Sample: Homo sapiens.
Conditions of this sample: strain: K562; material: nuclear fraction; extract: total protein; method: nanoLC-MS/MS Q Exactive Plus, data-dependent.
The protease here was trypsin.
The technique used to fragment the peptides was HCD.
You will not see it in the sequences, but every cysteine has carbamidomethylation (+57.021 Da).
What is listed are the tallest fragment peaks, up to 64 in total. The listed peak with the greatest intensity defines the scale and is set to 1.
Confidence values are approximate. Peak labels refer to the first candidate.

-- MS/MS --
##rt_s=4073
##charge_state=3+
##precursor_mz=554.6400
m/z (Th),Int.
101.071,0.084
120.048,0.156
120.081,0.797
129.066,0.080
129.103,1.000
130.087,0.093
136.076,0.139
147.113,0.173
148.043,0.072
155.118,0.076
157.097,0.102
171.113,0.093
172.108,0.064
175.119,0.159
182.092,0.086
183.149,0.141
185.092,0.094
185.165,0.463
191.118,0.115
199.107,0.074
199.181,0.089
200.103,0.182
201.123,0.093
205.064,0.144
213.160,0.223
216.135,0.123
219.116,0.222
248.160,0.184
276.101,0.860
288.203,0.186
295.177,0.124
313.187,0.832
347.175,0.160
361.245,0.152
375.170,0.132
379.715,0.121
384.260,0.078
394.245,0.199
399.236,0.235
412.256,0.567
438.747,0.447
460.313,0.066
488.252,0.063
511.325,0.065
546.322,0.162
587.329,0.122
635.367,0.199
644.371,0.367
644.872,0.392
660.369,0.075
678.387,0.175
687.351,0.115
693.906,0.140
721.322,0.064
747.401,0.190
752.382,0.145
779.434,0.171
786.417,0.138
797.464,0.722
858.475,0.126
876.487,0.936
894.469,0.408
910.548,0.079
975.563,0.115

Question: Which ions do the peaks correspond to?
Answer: 129.103 is y(1)-H2O, 876.487 is y(8), 276.101 is b(3), 313.187 is int(PSK), 412.256 is int(VPSK), 438.747 is y(8)++, 644.872 is y(12)++ isotope, 644.371 is y(12)++, 635.367 is y(12)-H2O++, 248.160 is y(2), 678.387 is y(6), 147.113 is y(1), 779.434 is y(7), 347.175 is a(4), 361.245 is y(3), 693.906 is y(13)++, 786.417 is b(8), 375.170 is b(4), 858.475 is y(8)-H2O, 295.177 is int(PSK-H2O), 587.329 is y(11)-NH3++, 687.351 is b(7), 975.563 is y(9), 130.087 is y(1)-NH3, 101.071 is a(2), 129.066 is b(2), 660.369 is y(6)-H2O, 460.313 is y(4)

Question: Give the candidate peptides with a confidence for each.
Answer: AGM[Oxidation]VPSKVPTSMVLTK (prob. 99%)

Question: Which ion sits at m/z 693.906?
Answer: The peak at m/z 693.906 is the ion y(13)++, which here means the last 13 residues (VPSKVPTSMVLTK), charge 2+.

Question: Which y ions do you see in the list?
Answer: y1, y2, y3, y4, y6, y7, y8, y9, y12 and y13.

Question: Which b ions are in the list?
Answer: b2, b3, b4, b7 and b8.